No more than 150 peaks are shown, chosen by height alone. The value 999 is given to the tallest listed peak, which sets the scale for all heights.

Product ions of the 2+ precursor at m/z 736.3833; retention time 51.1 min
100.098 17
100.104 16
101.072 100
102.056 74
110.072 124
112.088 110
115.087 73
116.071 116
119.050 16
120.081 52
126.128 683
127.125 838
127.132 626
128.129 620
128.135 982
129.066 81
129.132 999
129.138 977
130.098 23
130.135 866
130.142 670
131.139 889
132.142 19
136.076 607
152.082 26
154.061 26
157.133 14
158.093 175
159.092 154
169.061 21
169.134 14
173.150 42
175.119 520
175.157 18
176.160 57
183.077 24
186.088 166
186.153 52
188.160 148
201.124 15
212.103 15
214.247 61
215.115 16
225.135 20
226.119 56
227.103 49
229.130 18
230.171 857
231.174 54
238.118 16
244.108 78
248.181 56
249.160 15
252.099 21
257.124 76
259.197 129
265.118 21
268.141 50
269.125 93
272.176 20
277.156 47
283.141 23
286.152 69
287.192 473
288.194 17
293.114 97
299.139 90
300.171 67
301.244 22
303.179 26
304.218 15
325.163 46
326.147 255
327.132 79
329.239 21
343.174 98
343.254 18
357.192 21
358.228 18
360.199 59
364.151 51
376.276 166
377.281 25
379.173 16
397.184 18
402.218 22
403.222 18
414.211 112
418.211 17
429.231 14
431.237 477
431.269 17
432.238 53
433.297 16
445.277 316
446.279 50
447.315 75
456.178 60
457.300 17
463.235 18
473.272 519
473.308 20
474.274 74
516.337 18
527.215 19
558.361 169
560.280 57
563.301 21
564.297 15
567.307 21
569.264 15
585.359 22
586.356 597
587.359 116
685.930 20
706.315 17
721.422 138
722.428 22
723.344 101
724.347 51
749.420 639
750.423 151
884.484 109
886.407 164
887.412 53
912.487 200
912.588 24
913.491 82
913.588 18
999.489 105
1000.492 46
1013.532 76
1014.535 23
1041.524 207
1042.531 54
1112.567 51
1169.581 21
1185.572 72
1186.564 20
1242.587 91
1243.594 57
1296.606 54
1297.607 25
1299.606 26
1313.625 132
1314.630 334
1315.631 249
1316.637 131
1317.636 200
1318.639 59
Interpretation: [+229.1629]-GWLYYEAGQR, 0.99
Cleavages seen: 9 of 9
Species: Mus musculus
Precursor neutral mass: 1470.752 Da
Peak labels:
175.119,y1
303.179,y2
360.199,y3
431.237,y4
560.280,y5
723.344,y6
886.407,y7
999.489,y8
1185.572,y9
287.192,b1
473.272,b2
586.356,b3
749.420,b4
912.487,b5
1041.524,b6
1112.567,b7
1169.581,b8
158.093,y1-NH3
286.152,y2-NH3
343.174,y3-NH3
414.211,y4-NH3
706.315,y6-NH3
259.197,a1
445.277,a2
558.361,a3
721.422,a4
884.484,a5
1013.532,a6
129.066,int. AG
186.088,int. GQ
249.160,int. LY-CO
257.124,int. AGQ
265.118,int. YE-CO
272.176,int. WL-CO
277.156,int. LY
293.114,int. YE
299.139,int. YY-CO
300.171,int. WL
327.132,int. YY
364.151,int. YEA
456.178,int. YYE
463.235,int. WLY
527.215,int. YYEA
569.264,int. LYYE
101.072,imm Q
102.056,imm E
112.088,imm R-NH3
136.076,imm Y
159.092,imm W
230.171,cleaved tag
126.128,tag reporter
127.125,tag reporter
127.132,tag reporter
128.129,tag reporter
128.135,tag reporter
129.132,tag reporter
129.138,tag reporter
130.135,tag reporter
130.142,tag reporter
131.139,tag reporter
132.142,tag reporter iso1
231.174,cleaved tag iso1
288.194,b1 iso1
432.238,y4 iso1
446.279,a2 iso1
474.274,b2 iso1
587.359,b3 iso1
722.428,a4 iso1
724.347,y6 iso1
750.423,b4 iso1
887.412,y7 iso1
913.491,b5 iso1
1000.492,y8 iso1
1014.535,a6 iso1
1042.531,b6 iso1

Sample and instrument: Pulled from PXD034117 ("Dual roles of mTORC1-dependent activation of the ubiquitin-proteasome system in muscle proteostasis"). The sample originates from Mus musculus. Recorded for this sample: material: skeletal muscle. Proteins were digested with trypsin. The peptides were measured on Q Exactive HF.